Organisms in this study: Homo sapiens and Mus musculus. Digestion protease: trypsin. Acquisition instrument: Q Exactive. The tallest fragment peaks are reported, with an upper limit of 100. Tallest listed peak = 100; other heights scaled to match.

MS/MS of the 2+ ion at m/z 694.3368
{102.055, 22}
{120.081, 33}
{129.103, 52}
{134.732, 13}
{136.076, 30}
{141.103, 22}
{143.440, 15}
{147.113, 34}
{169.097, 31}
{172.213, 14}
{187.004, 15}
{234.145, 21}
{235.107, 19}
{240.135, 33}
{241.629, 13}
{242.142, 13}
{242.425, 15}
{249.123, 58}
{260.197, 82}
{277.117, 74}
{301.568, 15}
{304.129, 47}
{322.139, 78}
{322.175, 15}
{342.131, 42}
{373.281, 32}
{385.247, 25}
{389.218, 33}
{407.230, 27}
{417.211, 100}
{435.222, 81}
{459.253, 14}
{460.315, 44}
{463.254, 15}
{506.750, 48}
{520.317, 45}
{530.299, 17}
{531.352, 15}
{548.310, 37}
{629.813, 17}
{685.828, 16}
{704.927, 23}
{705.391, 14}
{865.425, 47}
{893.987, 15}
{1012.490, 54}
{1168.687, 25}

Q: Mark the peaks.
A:
m/z 147.113: y1+
m/z 234.145: y2+
m/z 463.254: y4+
m/z 705.391: y6+
m/z 865.425: y7+
m/z 1012.490: y8+
m/z 506.750: y8++
m/z 629.813: y10++
m/z 277.117: b2+
m/z 129.103: y1-H2O+
m/z 102.055: a1+
m/z 249.123: a2+
m/z 685.828: precursor-NH3++
m/z 120.081: Imm-F

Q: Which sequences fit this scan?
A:
#1 EFVFC[Carbamidomethyl]NKTQSK | firm

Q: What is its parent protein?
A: Large ribosomal subunit protein bL35m (MRPL35, Q9NZE8, Homo sapiens), residues 146 to 156.

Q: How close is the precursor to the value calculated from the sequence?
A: Since the calculated m/z is 694.3374, the error works out to -0.8 ppm.

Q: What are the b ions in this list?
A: b2.